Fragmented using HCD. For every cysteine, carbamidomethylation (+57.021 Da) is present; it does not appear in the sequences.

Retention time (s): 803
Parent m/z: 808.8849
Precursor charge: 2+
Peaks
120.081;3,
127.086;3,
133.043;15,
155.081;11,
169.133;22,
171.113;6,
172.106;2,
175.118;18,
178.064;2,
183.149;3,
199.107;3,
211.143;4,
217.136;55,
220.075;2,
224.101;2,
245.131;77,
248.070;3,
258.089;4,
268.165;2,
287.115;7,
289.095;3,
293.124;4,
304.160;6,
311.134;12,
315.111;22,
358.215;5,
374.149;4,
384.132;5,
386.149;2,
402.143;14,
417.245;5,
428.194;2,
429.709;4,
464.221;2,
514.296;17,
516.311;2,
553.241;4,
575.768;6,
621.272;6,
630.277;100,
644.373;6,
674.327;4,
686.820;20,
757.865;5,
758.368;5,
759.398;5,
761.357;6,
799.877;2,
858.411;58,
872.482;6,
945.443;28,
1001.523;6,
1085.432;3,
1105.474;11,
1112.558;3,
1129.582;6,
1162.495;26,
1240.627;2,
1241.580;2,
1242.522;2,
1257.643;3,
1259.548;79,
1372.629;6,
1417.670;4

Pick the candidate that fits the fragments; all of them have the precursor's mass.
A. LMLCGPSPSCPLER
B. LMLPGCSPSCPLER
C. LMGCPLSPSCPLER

LMLPGCSPSCPLER (B). Matched b and y fragment ions: 15 for A, 18 for B and 12 for C.

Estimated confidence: 99%
Identified fragments:
ion	m/z
internal PG-CO	127.086
immonium C(cam)	133.043
internal PG	155.081
y1	175.118
internal LP-CO	183.149
internal LP	211.143
a2	217.136
internal CS-CO	220.075
b2	245.131
internal CS	248.070
internal CP	258.089
internal LPG	268.165
y2	304.160
internal PGC	315.111
b3	358.215
internal PGCS	402.143
y3	417.245
internal LPGC	428.194
y7^2	429.709
y8-H2O^2	464.221
y4	514.296
y9^2	553.241
y11-H2O^2	621.272
y11^2	630.277
y5	674.327
y12^2	686.820
y6	761.357
parent-H2O^2	799.877
y7	858.411
y8	945.443
y9	1105.474
y10	1162.495
y11-NH3	1242.522
y11	1259.548
y12	1372.629